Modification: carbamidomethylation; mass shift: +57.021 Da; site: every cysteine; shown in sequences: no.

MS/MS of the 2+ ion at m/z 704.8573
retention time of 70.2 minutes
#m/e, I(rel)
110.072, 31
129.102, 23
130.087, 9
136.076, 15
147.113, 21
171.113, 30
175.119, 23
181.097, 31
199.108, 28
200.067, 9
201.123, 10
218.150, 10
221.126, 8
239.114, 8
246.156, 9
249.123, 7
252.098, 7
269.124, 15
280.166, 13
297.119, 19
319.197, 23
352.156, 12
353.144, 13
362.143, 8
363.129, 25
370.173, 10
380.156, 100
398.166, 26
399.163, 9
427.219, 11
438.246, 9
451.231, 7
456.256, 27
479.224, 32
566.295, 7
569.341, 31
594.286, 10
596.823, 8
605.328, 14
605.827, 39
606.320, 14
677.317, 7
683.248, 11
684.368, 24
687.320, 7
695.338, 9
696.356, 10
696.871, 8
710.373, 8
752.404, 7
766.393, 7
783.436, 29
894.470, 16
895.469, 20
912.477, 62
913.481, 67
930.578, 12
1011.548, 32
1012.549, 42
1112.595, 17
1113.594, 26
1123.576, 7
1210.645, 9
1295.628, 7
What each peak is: {"147.113": "y1+", "218.150": "y2+", "319.197": "y3+", "456.256": "y4+", "569.341": "y5+", "684.368": "y6+", "783.436": "y7+", "912.477": "y8+", "1011.548": "y9+", "1112.595": "y10+", "605.328": "y11++", "200.067": "b2+", "297.119": "b3+", "398.166": "b4+", "129.102": "y1-H2O+", "130.087": "y1-NH3+", "201.123": "y2-NH3+", "438.246": "y4-H2O+", "894.470": "y8-H2O+", "380.156": "b4-H2O+", "479.224": "b5-H2O+", "269.124": "a3+", "370.173": "a4+", "171.113": "int PT-CO", "181.097": "int PT-H2O", "199.108": "int PT", "239.114": "int HT", "427.219": "int PTVE", "110.072": "imm H", "913.481": "y8+ M+1"}
Possible identities:
- (fo)-GNPTVEVDLHTAK (probable)
Mods: formylation on the N-terminus
Calculated monoisotopic mass: 1407.6994 Da
Precursor mass error: +0.5 ppm
Matched intensity: 64%
Backbone bonds with an ion: 11 of 12
From protein: Beta-enolase (Eno3, P21550)
Residues the ladder does not order: G1-N2

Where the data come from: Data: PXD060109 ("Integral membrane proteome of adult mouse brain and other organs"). The specimen is from Mus musculus. enzyme=trypsin.